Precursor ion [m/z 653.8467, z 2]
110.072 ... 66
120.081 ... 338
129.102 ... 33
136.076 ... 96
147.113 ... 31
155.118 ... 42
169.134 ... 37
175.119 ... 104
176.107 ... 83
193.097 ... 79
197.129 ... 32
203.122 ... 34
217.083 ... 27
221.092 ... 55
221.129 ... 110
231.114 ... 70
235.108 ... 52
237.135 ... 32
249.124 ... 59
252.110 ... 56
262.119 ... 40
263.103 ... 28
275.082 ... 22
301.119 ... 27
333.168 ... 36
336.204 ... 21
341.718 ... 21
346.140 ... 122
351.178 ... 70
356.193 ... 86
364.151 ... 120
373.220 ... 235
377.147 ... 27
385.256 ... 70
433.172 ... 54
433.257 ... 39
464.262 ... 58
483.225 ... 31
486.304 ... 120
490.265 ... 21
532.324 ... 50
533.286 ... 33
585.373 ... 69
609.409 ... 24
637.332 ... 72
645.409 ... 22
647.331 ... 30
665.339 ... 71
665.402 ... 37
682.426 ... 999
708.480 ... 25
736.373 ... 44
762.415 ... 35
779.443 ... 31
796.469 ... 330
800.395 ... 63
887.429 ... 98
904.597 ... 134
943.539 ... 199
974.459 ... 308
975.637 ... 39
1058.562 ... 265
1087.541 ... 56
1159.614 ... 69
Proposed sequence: FTDFNPVLPTR - very high
Modifications: none
Molecular formula: C61H91N15O17
Theoretical neutral mass: 1305.6717 Da
Precursor error: +5.4 ppm
Bonds covered: 9 of 10
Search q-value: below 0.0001
Stretches of unproven order: P9-T10
Peak assignments:
y6 682.426
imm(F) 120.081
y7 796.469
y9 1058.562
y3 373.220
y8 943.539
b3-H2O 346.140
b3 364.151
y4 486.304
a2 221.129
y1 175.119
y3-NH3 356.193
b2-H2O 231.114
y5 585.373
y10 1159.614
b2 249.124
internal DF-CO 235.108
internal FN 262.119
internal PV-CO 169.134
y6-NH3 665.402
internal PV 197.129
y7-NH3 779.443
internal DF 263.103
internal DFN 377.147
internal TD 217.083
y6^2 341.718
Probably co-isolated: GYISSYFVTDR, charge 2, m/z 654.32; its peaks: b2 221.092, y4 490.265, y5 637.332, y6 800.395, y7 887.429, y8 974.459, y9 1087.541

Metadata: The enzyme used for digestion was trypsin. Instrument: Q Exactive.